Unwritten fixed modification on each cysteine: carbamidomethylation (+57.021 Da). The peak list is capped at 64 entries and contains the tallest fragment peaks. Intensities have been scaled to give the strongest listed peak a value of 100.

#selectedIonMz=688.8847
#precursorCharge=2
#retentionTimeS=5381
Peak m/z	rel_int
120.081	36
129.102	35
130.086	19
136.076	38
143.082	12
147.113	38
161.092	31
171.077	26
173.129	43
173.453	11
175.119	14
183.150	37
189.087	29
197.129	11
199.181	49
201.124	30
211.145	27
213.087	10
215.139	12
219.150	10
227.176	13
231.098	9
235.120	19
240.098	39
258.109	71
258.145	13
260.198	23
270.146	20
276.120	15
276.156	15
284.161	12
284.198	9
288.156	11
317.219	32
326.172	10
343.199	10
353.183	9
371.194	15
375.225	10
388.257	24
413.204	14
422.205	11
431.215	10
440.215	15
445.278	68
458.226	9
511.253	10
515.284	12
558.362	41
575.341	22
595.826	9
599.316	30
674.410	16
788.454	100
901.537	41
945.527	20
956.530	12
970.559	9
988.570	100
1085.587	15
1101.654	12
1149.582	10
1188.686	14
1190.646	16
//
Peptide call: TSSLSITEIGAGLK - secure
Modified residues: none
Calculated mass: 1375.7559 Da
Error: -0.7 ppm
Intensity explained: 60%
Bond coverage: 11 of 13
Protein: 3-hydroxyacyl-CoA dehydrogenase, NAD binding domain protein (hbd, D5RAC0)
Residues: 115-128
Precursor neutral mass: 1375.755 Da
Order taken from the database: T1-S2, T7-E8
Labelled peaks:
* 129.102 = y1-H2O
* 130.086 = y1-NH3
* 147.113 = y1
* 161.092 = a2
* 171.077 = b2-H2O
* 173.129 = int(SL-CO)
* 189.087 = b2
* 197.129 = int(IT-H2O)
* 201.124 = int(SL)
* 213.087 = int(TE-H2O)
* 215.139 = int(IT)
* 231.098 = int(TE)
* 258.109 = b3-H2O
* 260.198 = y2
* 270.146 = int(SSL-H2O)
* 276.120 = b3
* 288.156 = int(SSL)
* 317.219 = y3
* 371.194 = b4-H2O
* 388.257 = y4
* 431.215 = int(SITE)
* 445.278 = y5
* 458.226 = b5-H2O
* 558.362 = y6
* 788.454 = y8
* 901.537 = y9
* 970.559 = y10-H2O
* 988.570 = y10
* 1101.654 = y11
* 1188.686 = y12

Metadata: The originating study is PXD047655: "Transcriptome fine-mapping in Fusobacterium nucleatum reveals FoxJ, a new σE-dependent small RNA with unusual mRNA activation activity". This sample is of Fusobacterium nucleatum subsp. nucleatum ATCC 23726 origin. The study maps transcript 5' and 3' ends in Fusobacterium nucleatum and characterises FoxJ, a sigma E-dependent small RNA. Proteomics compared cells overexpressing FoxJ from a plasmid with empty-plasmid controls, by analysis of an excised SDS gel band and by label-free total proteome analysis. Recorded for this sample: strain: ATCC 23726; material: cells; genome: NZ_CP028109.1. Protein cleavage by trypsin. The measurements used Orbitrap Fusion as the mass spectrometer and HCD for fragmentation.